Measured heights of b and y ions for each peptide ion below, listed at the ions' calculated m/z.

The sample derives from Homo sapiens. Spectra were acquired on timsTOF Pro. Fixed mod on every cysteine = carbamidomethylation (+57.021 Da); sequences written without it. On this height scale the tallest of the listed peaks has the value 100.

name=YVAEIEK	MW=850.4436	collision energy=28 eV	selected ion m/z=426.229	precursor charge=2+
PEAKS
276.155: 77 <y2>
389.239: 51 <y3>
518.282: 38 <y4>
589.319: 100 <y5>
688.388: 55 <y6>

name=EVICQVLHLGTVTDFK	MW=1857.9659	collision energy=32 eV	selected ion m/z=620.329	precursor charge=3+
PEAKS
294.181: 63 <y2>
342.202: 100 <b3>
509.272: 76 <y9(2+)>
510.256: 78 <y4>
565.814: 86 <y10(2+)>
679.377: 47 <y12(2+)>
710.372: 87 <y6>
759.393: 52 <y13(2+)>
767.393: 78 <y7>
815.935: 70 <y14(2+)>
880.477: 57 <y8>
1017.536: 43 <y9>
1130.620: 64 <y10>

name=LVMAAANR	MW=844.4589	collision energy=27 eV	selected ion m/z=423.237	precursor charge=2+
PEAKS
213.160: 7 <b2>
344.200: 3 <b3>
360.199: 9 <y3>
431.236: 15 <y4>
502.273: 41 <y5>
633.314: 100 <y6>
732.382: 28 <y7>

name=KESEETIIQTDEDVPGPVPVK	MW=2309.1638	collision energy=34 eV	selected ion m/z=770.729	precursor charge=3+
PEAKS
343.234: 45 <y3>
347.218: 35 <y7(2+)>
465.743: 52 <b8(2+)>
596.377: 27 <y6>
637.809: 14 <b11(2+)>
693.429: 100 <y7>
702.330: 87 <b12(2+)>
704.310: 6 <b6>
747.396: 45 <y14(2+)>
759.844: 47 <b13(2+)>
817.394: 54 <b7>
854.462: 78 <y16(2+)>
907.525: 32 <y9>
930.478: 34 <b8>
1058.536: 34 <b9>
1151.594: 4 <y11>
1159.584: 49 <b10>
1252.642: 28 <y12>
1274.611: 41 <b11>
1493.785: 5 <y14>
1518.681: 11 <b13>

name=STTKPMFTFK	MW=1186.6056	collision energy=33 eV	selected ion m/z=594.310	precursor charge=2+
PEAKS
395.229: 44 <y3>
515.282: 40 <b5>
673.338: 24 <y5>
770.391: 100 <y6>
793.391: 43 <b7>
894.439: 35 <b8>
898.486: 25 <y7>
999.533: 14 <y8>

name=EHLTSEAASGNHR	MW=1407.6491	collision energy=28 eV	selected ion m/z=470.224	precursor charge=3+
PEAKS
267.109: 87 <b2>
285.641: 61 <y5(2+)>
312.178: 65 <y2>
356.678: 78 <y7(2+)>
380.193: 100 <b3>
421.199: 78 <y8(2+)>
481.241: 57 <b4>
483.242: 75 <y4>
515.239: 31 <y10(2+)>
568.273: 50 <b5>
570.274: 49 <y5>
641.311: 42 <y6>
697.315: 76 <b6>
712.349: 90 <y7>
768.352: 28 <b7>
839.389: 40 <b8>
841.391: 35 <y8>
928.423: 40 <y9>
1142.555: 15 <y11>

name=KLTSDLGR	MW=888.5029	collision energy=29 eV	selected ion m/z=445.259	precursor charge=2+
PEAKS
232.140: 16 <y2>
345.224: 25 <y3>
460.251: 22 <y4>
545.293: 14 <b5>
547.283: 9 <y5>
648.331: 100 <y6>
715.398: 8 <b7>
761.415: 59 <y7>

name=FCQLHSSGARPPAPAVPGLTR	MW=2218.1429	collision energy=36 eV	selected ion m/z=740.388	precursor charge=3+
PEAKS
357.219: 53 <y7(2+)>
405.745: 69 <y8(2+)>
549.249: 30 <b4>
642.393: 33 <y6>
651.886: 49 <y13(2+)>
680.396: 68 <y14(2+)>
686.308: 37 <b5>
713.430: 49 <y7>
723.912: 86 <y15(2+)>
767.428: 76 <y16(2+)>
773.340: 28 <b6>
810.483: 100 <y8>
835.958: 79 <y17(2+)>
881.520: 30 <y9>
892.500: 68 <y18(2+)>
956.529: 49 <y19(2+)>
1075.626: 79 <y11>
1144.532: 33 <b10>

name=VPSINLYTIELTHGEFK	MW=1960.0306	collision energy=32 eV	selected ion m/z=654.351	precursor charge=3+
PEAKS
294.181: 68 <y2>
423.224: 44 <y3>
480.245: 6 <y4>
587.809: 96 <y10(2+)>
617.304: 82 <y5>
624.372: 35 <b6>
669.340: 58 <y11(2+)>
718.352: 82 <y6>
787.435: 64 <b7>
831.436: 38 <y7>
834.436: 85 <b15(2+)>
839.446: 100 <y14(2+)>
882.962: 57 <y15(2+)>
931.488: 40 <y16(2+)>
960.479: 67 <y8>
1130.609: 40 <b10>
1174.610: 39 <y10>

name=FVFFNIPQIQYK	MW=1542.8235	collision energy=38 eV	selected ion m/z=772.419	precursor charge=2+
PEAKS
247.144: 100 <b2>
394.213: 61 <b3>
551.319: 6 <y4>
655.324: 43 <b5>
768.408: 77 <b6>
776.430: 67 <y6>
889.514: 51 <y7>
1003.557: 46 <y8>
1150.625: 42 <y9>
1297.694: 63 <y10>